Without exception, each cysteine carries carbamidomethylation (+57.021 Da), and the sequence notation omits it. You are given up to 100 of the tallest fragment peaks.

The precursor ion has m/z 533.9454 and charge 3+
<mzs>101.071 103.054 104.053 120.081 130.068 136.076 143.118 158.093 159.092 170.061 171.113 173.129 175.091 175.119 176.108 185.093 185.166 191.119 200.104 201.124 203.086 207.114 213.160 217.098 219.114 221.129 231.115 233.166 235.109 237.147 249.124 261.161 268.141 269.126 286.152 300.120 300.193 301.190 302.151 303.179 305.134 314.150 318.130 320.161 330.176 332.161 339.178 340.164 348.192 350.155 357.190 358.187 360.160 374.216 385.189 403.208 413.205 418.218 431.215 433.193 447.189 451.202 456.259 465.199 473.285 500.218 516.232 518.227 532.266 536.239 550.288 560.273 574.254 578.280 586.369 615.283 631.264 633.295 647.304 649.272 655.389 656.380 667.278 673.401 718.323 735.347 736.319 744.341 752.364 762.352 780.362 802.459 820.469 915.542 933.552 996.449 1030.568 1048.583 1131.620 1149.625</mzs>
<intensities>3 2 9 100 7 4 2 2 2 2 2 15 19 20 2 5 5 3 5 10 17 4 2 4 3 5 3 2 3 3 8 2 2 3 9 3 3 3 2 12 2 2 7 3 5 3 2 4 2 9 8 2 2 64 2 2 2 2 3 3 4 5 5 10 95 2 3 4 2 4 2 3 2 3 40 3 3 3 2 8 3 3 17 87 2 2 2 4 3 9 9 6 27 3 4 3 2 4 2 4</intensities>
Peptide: MAFTTDLFSLVAQR
Match probability: 0.99
Elemental formula: C72H114N18O21S; Monoisotopic mass: 1598.8127 Da; Error: +1.1 ppm; Intensity explained: 87%; Order not fixed by the main ion series: M1-A2
Peak labels:
* 175.12 = y1
* 303.18 = y2
* 374.22 = y3
* 473.29 = y4
* 237.15 = y4++
* 586.37 = y5
* 673.40 = y6
* 820.47 = y7
* 933.55 = y8
* 1048.58 = y9
* 1149.63 = y10
* 203.09 = b2
* 350.16 = b3
* 451.20 = b4
* 667.28 = b6
* 780.36 = b7
* 158.09 = y1-NH3
* 286.15 = y2-NH3
* 357.19 = y3-NH3
* 456.26 = y4-NH3
* 655.39 = y6-H2O
* 656.38 = y6-NH3
* 802.46 = y7-H2O
* 915.54 = y8-H2O
* 1030.57 = y9-H2O
* 1131.62 = y10-H2O
* 433.19 = b4-H2O
* 649.27 = b6-H2O
* 762.35 = b7-H2O
* 996.45 = b9-H2O
* 175.09 = a2
* 752.36 = a7
* 143.12 = internal VA-CO
* 171.11 = internal VA
* 173.13 = internal SL-CO
* 185.17 = internal LV-CO
* 191.12 = internal AF-CO
* 200.10 = internal AQ
* 201.12 = internal SL
* 207.11 = internal FS-CO
* 213.16 = internal LV
* 217.10 = internal FS-H2O
* 219.11 = internal AF
* 221.13 = internal FT-CO
* 231.12 = internal FT-H2O
* 233.17 = internal LF-CO
* 235.11 = internal FS
* 249.12 = internal FT
* 261.16 = internal LF
* 300.12 = internal TTD-H2O
* 300.19 = internal SLV
* 302.15 = internal AFT-H2O
* 318.13 = internal TTD
* 320.16 = internal AFT
* 348.19 = internal LFS
* 431.22 = internal TTDL
* 465.20 = internal FTTD
* 101.07 = immonium Q
* 104.05 = immonium M
* 120.08 = immonium F

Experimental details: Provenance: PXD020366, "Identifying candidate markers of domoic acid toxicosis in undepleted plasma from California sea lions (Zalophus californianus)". The sample was taken from Zalophus californianus. Sample details: material: plasma, undepleted. Protease for the digest: trypsin. What were the spectra measured on? Orbitrap Fusion Lumos.